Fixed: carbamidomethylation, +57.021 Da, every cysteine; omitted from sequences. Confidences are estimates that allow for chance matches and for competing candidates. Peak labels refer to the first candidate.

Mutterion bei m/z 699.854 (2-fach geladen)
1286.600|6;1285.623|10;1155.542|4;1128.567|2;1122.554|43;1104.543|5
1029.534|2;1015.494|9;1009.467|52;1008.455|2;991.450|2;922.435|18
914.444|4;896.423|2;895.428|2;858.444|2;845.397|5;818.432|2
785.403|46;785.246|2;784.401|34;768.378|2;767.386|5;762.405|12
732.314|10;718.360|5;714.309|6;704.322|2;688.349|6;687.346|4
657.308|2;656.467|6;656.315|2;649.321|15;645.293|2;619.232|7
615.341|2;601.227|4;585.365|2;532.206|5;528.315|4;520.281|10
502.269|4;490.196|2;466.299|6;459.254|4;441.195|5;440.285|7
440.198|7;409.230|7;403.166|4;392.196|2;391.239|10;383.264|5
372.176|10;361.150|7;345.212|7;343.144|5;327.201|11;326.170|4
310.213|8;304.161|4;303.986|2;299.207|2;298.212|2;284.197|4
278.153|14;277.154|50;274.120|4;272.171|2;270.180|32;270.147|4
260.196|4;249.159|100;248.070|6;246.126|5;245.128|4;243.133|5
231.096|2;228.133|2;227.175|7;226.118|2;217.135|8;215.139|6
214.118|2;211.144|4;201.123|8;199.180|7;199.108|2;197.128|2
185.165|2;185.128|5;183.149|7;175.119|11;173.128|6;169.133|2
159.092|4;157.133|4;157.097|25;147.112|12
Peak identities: 147.112 -> y1, 278.153 -> y2, 391.239 -> y3, 520.281 -> y4, 649.321 -> y5, 762.405 -> y6, 922.435 -> y7, 1009.467 -> y8, 1122.554 -> y9, 1285.623 -> y10, 277.154 -> b2, 502.269 -> y4-H2O, 991.450 -> y8-H2O, 1104.543 -> y9-H2O, 459.254 -> b4-H2O, 249.159 -> a2, 173.128 -> LS-CO internal, 201.123 -> LS internal, 215.139 -> LE-CO internal, 243.133 -> LE internal, 246.126 -> CL-CO internal, 248.070 -> SC internal, 274.120 -> CL internal, 372.176 -> LEE internal, 403.166 -> CLE internal, 490.196 -> SCLE internal, 532.206 -> CLEE internal
Top hit: IYLSCLEELMK
P(correct): 99%
Other candidates: none
Elemental formula: C62H103N13O19S2
Calculated monoisotopic mass: 1397.6935 Da
Bonds covered: 10 of 10
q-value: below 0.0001
Taxon: Homo sapiens

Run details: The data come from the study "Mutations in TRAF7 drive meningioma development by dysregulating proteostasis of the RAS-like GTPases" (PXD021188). Source organism: Homo sapiens. Conditions of this sample: material: primary meningeal cells; extract: tryptic digest, total proteome. The proteins had been digested by trypsin. Measurements were performed with Q Exactive HF as the instrument.